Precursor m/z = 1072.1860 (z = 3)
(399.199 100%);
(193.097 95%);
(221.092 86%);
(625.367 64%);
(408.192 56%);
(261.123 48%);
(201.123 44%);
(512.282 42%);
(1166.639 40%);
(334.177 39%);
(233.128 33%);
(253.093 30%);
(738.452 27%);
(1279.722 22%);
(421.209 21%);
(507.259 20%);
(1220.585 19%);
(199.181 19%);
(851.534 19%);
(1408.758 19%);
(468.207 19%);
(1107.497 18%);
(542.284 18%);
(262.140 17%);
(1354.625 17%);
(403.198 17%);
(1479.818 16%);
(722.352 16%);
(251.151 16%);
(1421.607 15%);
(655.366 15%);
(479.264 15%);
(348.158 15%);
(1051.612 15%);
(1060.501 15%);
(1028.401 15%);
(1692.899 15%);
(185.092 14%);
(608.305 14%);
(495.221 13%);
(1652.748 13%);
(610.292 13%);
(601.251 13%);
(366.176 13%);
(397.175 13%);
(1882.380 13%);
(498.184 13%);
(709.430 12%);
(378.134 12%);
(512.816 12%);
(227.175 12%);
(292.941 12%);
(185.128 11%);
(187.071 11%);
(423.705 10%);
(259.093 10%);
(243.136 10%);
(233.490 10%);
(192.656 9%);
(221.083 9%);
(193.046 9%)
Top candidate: GYLSPYFVTNSETM(+15.99)EAELDEALILIHDK (almost certain, 99%)
PTMs: oxidation on M14
Monoisotopic mass: 3213.5428 Da
Intensity explained: 75%
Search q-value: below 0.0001
Protein's organism: Chlorobaculum tepidum
Precursor neutral mass: 3213.536 Da
Labelled peaks:
(399.199 100%) = y3;
(193.097 95%) = a2;
(221.092 86%) = b2;
(625.367 64%) = y5;
(408.192 56%) = PYF internal;
(261.123 48%) = PY internal;
(201.123 44%) = LS internal;
(512.282 42%) = y4;
(1166.639 40%) = y10;
(334.177 39%) = b3;
(233.128 33%) = PY-28 internal;
(253.093 30%) = HD internal;
(738.452 27%) = y6;
(1279.722 22%) = y11;
(421.209 21%) = b4;
(507.259 20%) = PYFV internal;
(1220.585 19%) = n/a;
(199.181 19%) = LI-28 internal;
(851.534 19%) = y7;
(1408.758 19%) = y12;
(468.207 19%) = n/a;
(1107.497 18%) = n/a;
(542.284 18%) = n/a;
(262.140 17%) = y2;
(1354.625 17%) = n/a;
(403.198 17%) = b4-18;
(1479.818 16%) = y13;
(722.352 16%) = PYFVTN internal;
(251.151 16%) = IH internal;
(1421.607 15%) = n/a;
(655.366 15%) = n/a;
(479.264 15%) = LIHD internal;
(348.158 15%) = SPY internal;
(1051.612 15%) = y9;
(1060.501 15%) = n/a;
(1028.401 15%) = n/a;
(1692.899 15%) = n/a;
(185.092 14%) = SP internal;
(608.305 14%) = PYFVT internal;
(495.221 13%) = SPYF internal;
(1652.748 13%) = n/a;
(610.292 13%) = n/a;
(601.251 13%) = n/a;
(366.176 13%) = IHD internal;
(397.175 13%) = n/a;
(1882.380 13%) = n/a;
(498.184 13%) = n/a;
(709.430 12%) = n/a;
(378.134 12%) = ETM(+15.99) internal;
(512.816 12%) = n/a;
(227.175 12%) = LI internal;
(292.941 12%) = n/a;
(185.128 11%) = AL internal;
(187.071 11%) = n/a;
(423.705 10%) = n/a;
(259.093 10%) = n/a;
(243.136 10%) = EL internal;
(233.490 10%) = n/a;
(192.656 9%) = n/a;
(221.083 9%) = n/a;
(193.046 9%) = n/a

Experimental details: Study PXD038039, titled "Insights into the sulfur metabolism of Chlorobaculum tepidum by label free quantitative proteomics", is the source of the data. Sample species: Chlorobaculum tepidum TLS. The enzyme used for digestion was trypsin. Precursors were fragmented using HCD.